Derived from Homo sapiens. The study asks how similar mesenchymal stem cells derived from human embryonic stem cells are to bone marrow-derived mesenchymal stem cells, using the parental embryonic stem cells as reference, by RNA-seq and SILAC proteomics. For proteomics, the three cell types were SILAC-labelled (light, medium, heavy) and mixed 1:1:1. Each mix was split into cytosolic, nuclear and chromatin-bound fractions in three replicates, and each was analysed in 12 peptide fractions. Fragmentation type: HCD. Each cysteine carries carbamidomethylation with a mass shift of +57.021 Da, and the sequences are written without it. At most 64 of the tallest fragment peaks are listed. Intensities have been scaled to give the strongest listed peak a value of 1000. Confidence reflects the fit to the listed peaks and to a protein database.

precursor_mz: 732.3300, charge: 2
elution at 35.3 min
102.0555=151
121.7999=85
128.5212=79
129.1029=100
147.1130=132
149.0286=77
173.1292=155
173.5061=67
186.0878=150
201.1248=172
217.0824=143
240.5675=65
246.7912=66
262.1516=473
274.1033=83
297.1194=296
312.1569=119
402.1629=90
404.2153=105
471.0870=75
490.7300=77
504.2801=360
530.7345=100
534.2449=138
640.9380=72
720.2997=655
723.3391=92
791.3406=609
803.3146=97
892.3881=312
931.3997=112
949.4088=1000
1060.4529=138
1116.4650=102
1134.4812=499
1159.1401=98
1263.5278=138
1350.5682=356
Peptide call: ISEGQGTAGEEEEK - very high
Modified residues: none; Chemical formula: C58H94N16O28; Theoretical neutral mass: 1462.6423 Da; Precursor mass error: +2.1 ppm; Share of listed intensity explained: 71%; Bonds covered: 9 of 13; Protein: Density-regulated protein (DENR, O43583); Protein positions: 80-93; Precursor neutral mass: 1462.645 Da
Peak identities: 102.06 (imm(E)); 129.10 (y1-H2O); 147.11 (y1); 173.13 (a2); 186.09 (GQ internal); 201.12 (b2); 217.08 (SE internal); 274.10 (SEG internal); 312.16 (b3-H2O); 402.16 (SEGQ internal); 530.73 (y10-NH3(2+)); 534.24 (y4); 720.30 (y6); 791.34 (y7); 892.39 (y8); 931.40 (y9-H2O); 949.41 (y9); 1060.45 (y10-NH3); 1116.47 (y11-H2O); 1134.48 (y11); 1263.53 (y12); 1350.57 (y13)